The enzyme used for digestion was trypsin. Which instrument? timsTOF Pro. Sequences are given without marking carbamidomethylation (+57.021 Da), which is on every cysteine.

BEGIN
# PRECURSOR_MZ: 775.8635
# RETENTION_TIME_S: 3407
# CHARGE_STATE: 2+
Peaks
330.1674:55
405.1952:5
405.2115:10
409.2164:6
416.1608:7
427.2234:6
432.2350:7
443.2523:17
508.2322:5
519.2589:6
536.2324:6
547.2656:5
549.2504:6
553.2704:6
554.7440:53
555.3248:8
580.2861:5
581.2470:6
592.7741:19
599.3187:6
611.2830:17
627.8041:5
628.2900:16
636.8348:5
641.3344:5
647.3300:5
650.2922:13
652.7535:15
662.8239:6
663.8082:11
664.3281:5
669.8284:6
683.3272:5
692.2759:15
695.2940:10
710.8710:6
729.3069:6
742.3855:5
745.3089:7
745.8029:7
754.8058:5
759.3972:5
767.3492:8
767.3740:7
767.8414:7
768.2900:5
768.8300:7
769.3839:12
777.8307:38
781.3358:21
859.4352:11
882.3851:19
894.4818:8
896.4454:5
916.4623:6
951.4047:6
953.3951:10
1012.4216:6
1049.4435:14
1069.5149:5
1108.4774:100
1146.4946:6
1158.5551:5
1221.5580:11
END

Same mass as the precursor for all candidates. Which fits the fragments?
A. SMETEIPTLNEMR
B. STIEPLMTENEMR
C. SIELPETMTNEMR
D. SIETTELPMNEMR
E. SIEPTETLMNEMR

Pick C, SIELPETMTNEMR.

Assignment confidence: 99%
Annotation:
- y9, 1108.4774
- b3, 330.1674
- y9²⁺, 554.7440
- y6, 781.3358
- y7, 882.3851
- y10²⁺, 611.2830
- b4, 443.2523
- y5, 650.2922
- y10, 1221.5580
- prec-NH3²⁺, 767.3492
- y4, 549.2504